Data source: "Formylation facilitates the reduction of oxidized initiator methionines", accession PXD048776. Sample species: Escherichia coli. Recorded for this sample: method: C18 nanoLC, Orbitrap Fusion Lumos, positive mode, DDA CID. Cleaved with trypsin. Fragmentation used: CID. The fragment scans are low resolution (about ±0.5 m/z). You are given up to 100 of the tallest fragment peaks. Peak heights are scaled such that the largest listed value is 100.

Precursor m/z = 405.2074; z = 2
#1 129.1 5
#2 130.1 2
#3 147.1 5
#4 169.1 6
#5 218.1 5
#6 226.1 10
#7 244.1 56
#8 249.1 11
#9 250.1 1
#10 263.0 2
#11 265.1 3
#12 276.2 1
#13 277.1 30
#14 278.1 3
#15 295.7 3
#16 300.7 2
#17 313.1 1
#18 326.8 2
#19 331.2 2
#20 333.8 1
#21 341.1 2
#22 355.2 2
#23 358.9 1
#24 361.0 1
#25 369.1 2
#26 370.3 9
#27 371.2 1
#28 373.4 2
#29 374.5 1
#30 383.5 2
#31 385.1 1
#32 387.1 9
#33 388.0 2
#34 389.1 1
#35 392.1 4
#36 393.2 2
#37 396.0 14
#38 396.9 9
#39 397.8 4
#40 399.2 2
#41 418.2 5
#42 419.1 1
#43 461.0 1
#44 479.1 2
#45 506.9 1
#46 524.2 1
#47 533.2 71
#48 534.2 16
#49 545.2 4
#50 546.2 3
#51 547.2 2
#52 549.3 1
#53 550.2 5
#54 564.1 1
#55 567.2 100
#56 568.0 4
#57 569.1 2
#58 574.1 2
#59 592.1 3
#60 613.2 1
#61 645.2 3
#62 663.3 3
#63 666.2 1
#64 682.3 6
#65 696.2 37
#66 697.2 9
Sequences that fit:
- LM[Dioxidation]DSIAK, fairly high
Chemical formula: C33H60N8O13S; Theoretical neutral mass: 808.4001 Da; Error: +0.2 ppm; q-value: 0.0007; Observed mass: 808.400 Da
Ions assigned:
| m/z | ion |
|---|---|
| 129.1 | y1-H2O |
| 147.1 | y1 |
| 218.1 | y2 |
| 249.1 | a2 |
| 277.1 | b2 |
| 392.1 | b3 |
| 393.2 | b3 isotope |
| 396.0 | precursor-H2O++ |
| 418.2 | y4 |
| 419.1 | y4 isotope |
| 533.2 | y5 |
| 534.2 | y5 isotope |
| 574.1 | b5-H2O |
| 592.1 | b5 |
| 645.2 | b6-H2O |
| 663.3 | b6 |
| 696.2 | y6 |
| 697.2 | y6 isotope |